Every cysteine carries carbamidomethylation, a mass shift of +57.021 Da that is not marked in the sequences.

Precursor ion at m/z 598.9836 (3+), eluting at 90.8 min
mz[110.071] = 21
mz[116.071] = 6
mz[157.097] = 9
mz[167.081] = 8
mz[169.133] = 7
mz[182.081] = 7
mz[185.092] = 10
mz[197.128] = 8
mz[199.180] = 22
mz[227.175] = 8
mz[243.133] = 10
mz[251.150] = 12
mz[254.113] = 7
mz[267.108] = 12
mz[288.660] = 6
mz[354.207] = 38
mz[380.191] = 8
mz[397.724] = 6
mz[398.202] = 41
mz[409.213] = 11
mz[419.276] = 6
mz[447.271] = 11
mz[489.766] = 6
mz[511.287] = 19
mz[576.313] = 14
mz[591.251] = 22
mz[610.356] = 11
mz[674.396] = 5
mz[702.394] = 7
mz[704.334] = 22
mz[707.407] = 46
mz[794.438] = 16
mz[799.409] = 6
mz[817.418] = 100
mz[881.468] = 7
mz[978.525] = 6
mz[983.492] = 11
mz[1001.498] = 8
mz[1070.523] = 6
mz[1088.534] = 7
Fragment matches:
y3 +HEL	398.202
y4 +L	511.287
y5 +V	610.356
y6 +P	707.407
y6(2+)	354.207
y7 +S	794.438
y7(2+)	397.724
y8 +S	881.468
y9 +P	978.525
y9(2+)	489.766
b2 +IL	227.175
b6	702.394
b7 +D	817.418
b7(2+)	409.213
b9 +PS	1001.498
b10 +S	1088.534
y2-H2O	243.133
y3-H2O	380.191
b7-H2O	799.409
b9-H2O	983.492
b10-H2O	1070.523
a2	199.180
a6	674.396
internal PS-CO	157.097
internal PS-H2O	167.081
internal PV-CO	169.133
internal PS	185.092
internal PV	197.128
internal LH	251.150
internal HE	267.108
internal PVLH	447.271
internal PVLHE	576.313
imm(H)	110.071
Rank 1: ILDRGFDPSSPVLHEL
Match probability: 0.99
Elemental formula: C81H127N21O25
Precursor error: -1.2 ppm
Intensity explained: 87%
Cleavages seen: 9 of 15
Protein: Syntaxin-binding protein 1 (STXBP1, P61764)
Protein's organism: Homo sapiens
Measured neutral mass: 1793.929 Da
Order not fixed by the main ion series: D3-F6, H14-L16

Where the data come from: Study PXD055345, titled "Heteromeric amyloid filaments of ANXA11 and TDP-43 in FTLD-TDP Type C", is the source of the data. Sample organism: Homo sapiens. Sarkosyl-insoluble filaments were extracted from cortex of individuals with FTLD-TDP Type C and analysed by chymotryptic peptide mass spectrometry. The aim was to identify the proteins that make up the filaments, including ANXA11 together with TDP-43. Runs are STAGE-tip peptide fractions from two individuals. Cleaved with chymotrypsin. Fragmentation by HCD; spectra measured on Q Exactive Plus.